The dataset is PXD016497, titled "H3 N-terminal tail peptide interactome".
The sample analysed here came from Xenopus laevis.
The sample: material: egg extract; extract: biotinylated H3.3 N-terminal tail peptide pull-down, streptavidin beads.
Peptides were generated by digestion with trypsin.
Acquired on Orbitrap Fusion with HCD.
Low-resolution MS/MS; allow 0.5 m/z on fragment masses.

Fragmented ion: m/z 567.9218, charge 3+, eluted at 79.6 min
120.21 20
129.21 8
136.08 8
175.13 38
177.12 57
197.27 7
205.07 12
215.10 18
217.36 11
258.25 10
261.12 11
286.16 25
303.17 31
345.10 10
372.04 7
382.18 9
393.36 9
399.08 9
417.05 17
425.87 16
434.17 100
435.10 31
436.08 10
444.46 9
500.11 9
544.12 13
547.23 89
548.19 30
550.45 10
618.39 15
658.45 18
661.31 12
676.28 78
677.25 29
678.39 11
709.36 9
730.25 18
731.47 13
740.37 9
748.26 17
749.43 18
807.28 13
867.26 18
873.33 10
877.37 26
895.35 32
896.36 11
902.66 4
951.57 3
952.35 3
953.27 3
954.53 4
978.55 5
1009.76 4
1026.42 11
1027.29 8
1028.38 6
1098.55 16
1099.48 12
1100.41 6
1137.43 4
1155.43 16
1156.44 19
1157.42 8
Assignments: [(175.13, "y1"), (303.17, "y2"), (434.17, "y3"), (547.23, "y4"), (676.28, "y5"), (807.28, "y6"), (954.53, "y7"), (1098.55, "y9"), (618.39, "y10++"), (749.43, "y12++"), (500.11, "y12+++"), (205.07, "b2"), (661.31, "b6"), (748.26, "b7"), (895.35, "b8"), (1026.42, "b9"), (1155.43, "b10"), (286.16, "y2-NH3"), (740.37, "y12-H2O++"), (730.25, "b7-H2O"), (877.37, "b8-H2O"), (1137.43, "b10-H2O"), (177.12, "a2"), (435.10, "y3 M+1"), (548.19, "y4 M+1"), (677.25, "y5 M+1"), (896.36, "b8 M+1"), (1027.29, "b9 M+1"), (1099.48, "y9 M+1")]
Best hit: GFFDHGSFMEIMQR
Confidence: 99%
PTMs: none
Monoisotopic mass: 1700.7439 Da
Share of listed intensity explained: 69%
Bonds covered: 11 of 13
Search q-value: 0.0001
Organism: Xenopus laevis
Order not shown by the fragments: G1-F2, F3-D4